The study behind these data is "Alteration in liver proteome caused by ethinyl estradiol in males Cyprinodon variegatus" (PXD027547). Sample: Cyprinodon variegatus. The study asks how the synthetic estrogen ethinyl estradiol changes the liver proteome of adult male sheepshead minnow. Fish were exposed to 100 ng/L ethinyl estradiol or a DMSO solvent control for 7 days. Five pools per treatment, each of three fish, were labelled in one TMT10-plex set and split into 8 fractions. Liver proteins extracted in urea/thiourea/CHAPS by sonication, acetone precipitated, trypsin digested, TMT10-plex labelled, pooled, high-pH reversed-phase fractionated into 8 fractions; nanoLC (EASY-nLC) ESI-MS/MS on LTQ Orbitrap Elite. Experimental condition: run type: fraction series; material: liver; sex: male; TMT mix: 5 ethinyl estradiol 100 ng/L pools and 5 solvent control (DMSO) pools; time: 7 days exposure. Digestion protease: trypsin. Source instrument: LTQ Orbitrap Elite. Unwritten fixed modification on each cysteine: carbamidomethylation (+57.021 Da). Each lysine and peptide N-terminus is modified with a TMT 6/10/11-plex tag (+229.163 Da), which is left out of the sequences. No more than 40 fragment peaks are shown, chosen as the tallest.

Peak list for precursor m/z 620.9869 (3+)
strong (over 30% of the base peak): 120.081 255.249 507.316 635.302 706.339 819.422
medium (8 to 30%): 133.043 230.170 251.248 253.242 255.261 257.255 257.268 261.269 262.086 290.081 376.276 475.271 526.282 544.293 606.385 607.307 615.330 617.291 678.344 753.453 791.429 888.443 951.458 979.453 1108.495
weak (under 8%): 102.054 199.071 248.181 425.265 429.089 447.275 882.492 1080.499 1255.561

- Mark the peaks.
  376.276 y1 | 507.316 y2 | 606.385 y3 | 753.453 y4 | 882.492 y5 | 475.271 b3 | 635.302 b4 | 706.339 b5 | 819.422 b6 | 979.453 b7 | 1108.495 b8 | 1255.561 b9 | 617.291 b4-H2O | 447.275 a3 | 607.307 a4 | 678.344 a5 | 791.429 a6 | 951.458 a7 | 1080.499 a8 | 262.086 internal TC | 290.081 internal CE | 102.054 Imm-E | 120.081 Imm-F | 133.043 Imm-C(cam) | 230.170 whole tag

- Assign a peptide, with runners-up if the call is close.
  SGTCAICEFVMK
Est. probability: 99%

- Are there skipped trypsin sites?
  Missed sites: 0.

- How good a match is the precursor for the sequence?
  The calculated m/z is 620.9856, so the error is +2.1 ppm.